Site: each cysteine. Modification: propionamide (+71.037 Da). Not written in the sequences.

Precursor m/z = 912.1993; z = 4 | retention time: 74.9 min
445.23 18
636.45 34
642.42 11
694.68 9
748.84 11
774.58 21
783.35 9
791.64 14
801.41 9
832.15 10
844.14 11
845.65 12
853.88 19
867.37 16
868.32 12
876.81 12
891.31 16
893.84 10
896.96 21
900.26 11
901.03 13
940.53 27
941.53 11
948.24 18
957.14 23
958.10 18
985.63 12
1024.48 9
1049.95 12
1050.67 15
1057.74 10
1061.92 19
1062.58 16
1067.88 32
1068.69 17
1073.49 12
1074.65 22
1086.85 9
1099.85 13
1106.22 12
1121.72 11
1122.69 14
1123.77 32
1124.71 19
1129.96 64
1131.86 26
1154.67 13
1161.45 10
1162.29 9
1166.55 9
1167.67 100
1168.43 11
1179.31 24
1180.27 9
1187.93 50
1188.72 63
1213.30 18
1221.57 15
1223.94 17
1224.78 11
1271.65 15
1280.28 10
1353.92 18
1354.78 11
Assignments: 445.23 (y4), 774.58 (y7), 845.65 (y8), 1074.65 (y10), 1221.57 (y11), 1187.93 (y22^2), 1223.94 (y23^2), 1353.92 (y25^2), 642.42 (b6), 940.53 (b9), 1271.65 (b12), 636.45 (b12^2), 791.64 (b16^2), 957.14 (b19^2), 985.63 (b20^2), 1131.86 (b22^2), 1213.30 (b23^2), 948.24 (b19-18^2), 941.53 (b9 isotope)
Suggested sequence: AIVKDDPNSPYAPAAAFALGEYYFDNADTLNAIK - secure
Mods: none
Theoretical neutral mass: 3644.7675 Da
Error: +0.2 ppm
Neutral mass: 3644.768 Da
Order taken from the database: A1-D6, P7-S9, P10-Y11, P13-A16, F17-L19, E21-Y22, D25-N26, D28-L30, N31-K34

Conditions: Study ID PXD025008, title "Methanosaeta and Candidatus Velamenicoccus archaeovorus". Metaproteomics of a methanogenic limonene-degrading enrichment culture containing Methanosaeta and the Omnitrophica (OP3) epibiont Candidatus Velamenicoccus archaeovorus, to study its predatory metabolism. Two replicate cultures were split by differential centrifugation into three cell fractions (10kS cells, 100S aggregates, 100S cells), each separated by SDS-PAGE into 10 gel slices. Sample details: run type: fraction series; organism: Methanosaeta and Candidatus Velamenicoccus archaeovorus (enrichment culture); material: cells; medium: methanogenic medium with limonene as carbon source; fraction: gel slice 10. enzyme=trypsin. Instrument: LTQ Orbitrap Velos (fragmentation by CID). Low-resolution MS/MS; allow 0.5 m/z on fragment masses.